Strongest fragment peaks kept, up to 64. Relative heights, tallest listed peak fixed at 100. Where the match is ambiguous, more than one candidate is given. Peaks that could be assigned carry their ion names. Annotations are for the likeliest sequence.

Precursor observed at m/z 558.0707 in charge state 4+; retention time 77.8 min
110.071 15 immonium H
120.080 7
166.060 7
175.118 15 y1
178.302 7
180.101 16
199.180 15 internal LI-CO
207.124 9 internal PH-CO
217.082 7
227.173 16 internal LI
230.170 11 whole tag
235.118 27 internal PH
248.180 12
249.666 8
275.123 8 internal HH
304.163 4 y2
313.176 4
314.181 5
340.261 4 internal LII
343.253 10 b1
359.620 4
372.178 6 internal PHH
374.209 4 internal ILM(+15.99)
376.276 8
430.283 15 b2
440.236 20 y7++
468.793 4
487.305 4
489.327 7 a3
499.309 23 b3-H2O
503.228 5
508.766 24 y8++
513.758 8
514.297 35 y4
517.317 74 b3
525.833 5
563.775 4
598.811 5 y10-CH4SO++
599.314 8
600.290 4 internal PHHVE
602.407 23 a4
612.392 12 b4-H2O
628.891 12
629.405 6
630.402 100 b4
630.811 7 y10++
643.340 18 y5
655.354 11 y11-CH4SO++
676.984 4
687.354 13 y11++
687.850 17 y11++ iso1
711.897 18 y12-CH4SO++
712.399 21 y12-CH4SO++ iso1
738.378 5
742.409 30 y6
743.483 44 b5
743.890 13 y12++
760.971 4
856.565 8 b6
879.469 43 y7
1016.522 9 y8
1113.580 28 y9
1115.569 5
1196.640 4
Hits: {"(+229.16)-LSSLIILM(+15.99)PHHVEPLER": 0.99}
Explained intensity: 83%; Backbone bonds with an ion: 15 of 16; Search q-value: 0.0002

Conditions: Organisms in this study: Homo sapiens and Mus musculus. The sample: method: TMT isobaric labelling, high pH reversed-phase fractionation, nanoLC-MS/MS DDA; fraction: fraction 7. Cleavage enzyme: trypsin. Fragmentation by HCD.